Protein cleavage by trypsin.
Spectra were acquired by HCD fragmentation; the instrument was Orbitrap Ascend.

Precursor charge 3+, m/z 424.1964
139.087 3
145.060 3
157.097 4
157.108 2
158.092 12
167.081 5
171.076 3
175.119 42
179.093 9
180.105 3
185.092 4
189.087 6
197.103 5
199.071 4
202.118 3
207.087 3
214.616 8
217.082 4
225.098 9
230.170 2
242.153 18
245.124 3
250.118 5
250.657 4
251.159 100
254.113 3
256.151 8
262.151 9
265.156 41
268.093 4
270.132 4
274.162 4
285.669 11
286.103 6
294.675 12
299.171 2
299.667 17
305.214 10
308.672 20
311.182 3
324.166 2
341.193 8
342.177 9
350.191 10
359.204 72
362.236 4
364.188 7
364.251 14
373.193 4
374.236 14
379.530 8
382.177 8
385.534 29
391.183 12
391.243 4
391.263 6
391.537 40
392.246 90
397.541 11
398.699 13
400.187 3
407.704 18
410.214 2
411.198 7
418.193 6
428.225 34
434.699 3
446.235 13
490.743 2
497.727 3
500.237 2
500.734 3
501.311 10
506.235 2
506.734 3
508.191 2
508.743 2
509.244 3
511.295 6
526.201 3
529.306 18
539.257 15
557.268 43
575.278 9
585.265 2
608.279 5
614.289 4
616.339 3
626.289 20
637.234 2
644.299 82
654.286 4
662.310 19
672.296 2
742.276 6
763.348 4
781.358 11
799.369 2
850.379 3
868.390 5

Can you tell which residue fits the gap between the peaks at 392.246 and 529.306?
That is a gap of 137.060, so it matches histidine (H) (residue mass 137.059).

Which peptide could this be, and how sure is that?
(+304.21)-SHSES(+79.97)PSR
Certainty: confident, 99%

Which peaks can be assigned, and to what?
157.097 = PS-CO internal; 157.108 = y(1)-H2O; 158.092 = y(1)-NH3; 167.081 = PS-H2O internal; 175.119 = y(1); 180.105 = y(3) 2+; 185.092 = PS internal; 189.087 = SE-CO internal; 197.103 = HS-CO internal; 199.071 = SE-H2O internal; 207.087 = HS-H2O internal; 214.616 = y(4)-H3PO4 2+; 217.082 = SE internal; 225.098 = HS internal; 245.124 = y(2)-NH3; 256.151 = b(2)-H2O 2+; 262.151 = y(2); 265.156 = b(2) 2+; 299.667 = b(3)-H2O 2+; 305.214 = tag ion; 308.672 = b(3) 2+; 341.193 = y(3)-H2O; 342.177 = y(3)-NH3; 359.204 = y(3); 364.188 = b(4)-H2O 2+; 364.251 = a(1); 373.193 = b(4) 2+; 391.183 = y(7)-H3PO4 2+; 391.537 = p-H3PO4 3+; 392.246 = b(1); 407.704 = b(5)-H3PO4 2+; 418.193 = p-H2O 3+; 428.225 = y(4)-H3PO4; 501.311 = a(2); 508.191 = y(4)-H2O; 511.295 = b(2)-H2O; 526.201 = y(4); 529.306 = b(2); 557.268 = y(5)-H3PO4; 616.339 = b(3); 637.234 = y(5)-H2O; 644.299 = y(6)-H3PO4; 742.276 = y(6); 781.358 = y(7)-H3PO4

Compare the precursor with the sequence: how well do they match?
m/z (calc) = 424.1965; error = -0.1 ppm.

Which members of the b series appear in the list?
b1, b2, b3 and b4.

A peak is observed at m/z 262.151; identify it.
Peak at m/z 262.151, assigned y(2): the last 2 residues (SR), charge 1+.

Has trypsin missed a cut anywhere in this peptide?
No, none.